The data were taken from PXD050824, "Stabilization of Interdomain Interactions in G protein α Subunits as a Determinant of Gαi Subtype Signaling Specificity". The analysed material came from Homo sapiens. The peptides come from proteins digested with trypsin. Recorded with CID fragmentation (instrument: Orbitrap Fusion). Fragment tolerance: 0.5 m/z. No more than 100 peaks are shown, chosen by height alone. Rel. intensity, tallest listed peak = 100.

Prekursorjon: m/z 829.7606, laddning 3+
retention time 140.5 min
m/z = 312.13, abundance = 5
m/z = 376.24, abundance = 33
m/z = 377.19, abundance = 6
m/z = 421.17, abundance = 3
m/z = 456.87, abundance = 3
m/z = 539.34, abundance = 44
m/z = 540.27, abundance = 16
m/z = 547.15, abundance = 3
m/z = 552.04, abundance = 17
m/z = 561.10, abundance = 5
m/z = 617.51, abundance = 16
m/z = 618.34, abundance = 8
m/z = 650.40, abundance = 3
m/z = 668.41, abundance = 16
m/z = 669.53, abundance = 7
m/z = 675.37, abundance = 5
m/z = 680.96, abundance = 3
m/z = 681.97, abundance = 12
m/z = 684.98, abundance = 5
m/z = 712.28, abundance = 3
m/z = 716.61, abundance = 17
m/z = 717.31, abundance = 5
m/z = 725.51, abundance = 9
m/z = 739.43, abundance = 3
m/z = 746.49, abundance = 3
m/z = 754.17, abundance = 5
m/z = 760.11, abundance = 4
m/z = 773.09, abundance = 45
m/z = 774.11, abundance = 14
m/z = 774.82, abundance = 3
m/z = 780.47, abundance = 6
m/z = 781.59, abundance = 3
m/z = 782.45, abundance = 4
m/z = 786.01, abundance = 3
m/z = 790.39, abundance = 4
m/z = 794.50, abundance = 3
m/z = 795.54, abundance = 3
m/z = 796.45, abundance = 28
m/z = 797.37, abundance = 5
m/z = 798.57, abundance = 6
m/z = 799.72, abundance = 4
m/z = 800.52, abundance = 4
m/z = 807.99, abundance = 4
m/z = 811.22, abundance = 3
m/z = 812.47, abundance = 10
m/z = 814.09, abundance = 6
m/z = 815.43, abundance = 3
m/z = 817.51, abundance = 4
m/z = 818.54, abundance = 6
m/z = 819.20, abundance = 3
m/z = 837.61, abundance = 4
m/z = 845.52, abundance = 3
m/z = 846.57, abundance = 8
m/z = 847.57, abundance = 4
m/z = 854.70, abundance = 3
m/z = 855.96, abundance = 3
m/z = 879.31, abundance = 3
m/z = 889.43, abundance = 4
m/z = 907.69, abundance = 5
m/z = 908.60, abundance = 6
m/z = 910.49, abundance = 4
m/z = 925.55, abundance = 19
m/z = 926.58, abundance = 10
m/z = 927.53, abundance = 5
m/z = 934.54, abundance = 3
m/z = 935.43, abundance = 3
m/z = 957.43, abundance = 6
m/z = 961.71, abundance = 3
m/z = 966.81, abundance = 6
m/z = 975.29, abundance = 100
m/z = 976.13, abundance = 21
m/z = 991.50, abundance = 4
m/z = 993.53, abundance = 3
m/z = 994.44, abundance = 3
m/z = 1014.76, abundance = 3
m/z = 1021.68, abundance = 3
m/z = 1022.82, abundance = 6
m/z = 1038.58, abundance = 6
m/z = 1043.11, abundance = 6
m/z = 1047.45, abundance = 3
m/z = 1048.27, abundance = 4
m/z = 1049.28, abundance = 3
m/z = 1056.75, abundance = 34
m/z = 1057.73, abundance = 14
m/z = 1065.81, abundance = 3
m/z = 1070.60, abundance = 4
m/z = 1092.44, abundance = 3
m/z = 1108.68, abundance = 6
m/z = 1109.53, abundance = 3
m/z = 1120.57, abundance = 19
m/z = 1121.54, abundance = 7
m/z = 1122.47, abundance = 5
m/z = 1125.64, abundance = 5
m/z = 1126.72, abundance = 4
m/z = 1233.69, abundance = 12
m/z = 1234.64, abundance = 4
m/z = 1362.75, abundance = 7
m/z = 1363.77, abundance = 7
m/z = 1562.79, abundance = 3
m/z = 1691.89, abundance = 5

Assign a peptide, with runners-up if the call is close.
[TMT6plex]-TSEQVC[Carbamidomethyl]SVLESLEQEYK[TMT6plex]
Confidence: confident
Other possibilities: nothing close

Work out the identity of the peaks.
mz,ion
975.29,b15^2
773.09,b12-H2O^2
539.34,y2
1056.75,b16^2
376.24,y1
796.45,y4
1120.57,b8
925.55,y5
716.61,b11-H2O^2
552.04,b8-H2O^2
617.51,b9^2
668.41,y3
540.27,y2+i
681.97,b10^2
1233.69,b9
926.58,y5+i
725.51,b11^2
846.57,b13^2
669.53,y3+i
1363.77,b10+i
1362.75,b10
1121.54,b8+i
377.19,y1+i
1038.58,y6
1125.64,y7
797.37,y4+i
675.37,b4
1691.89,b13
1126.72,y7+i
910.49,b14^2
1234.64,b9+i
934.54,b6
1562.79,b12
650.40,y3-H2O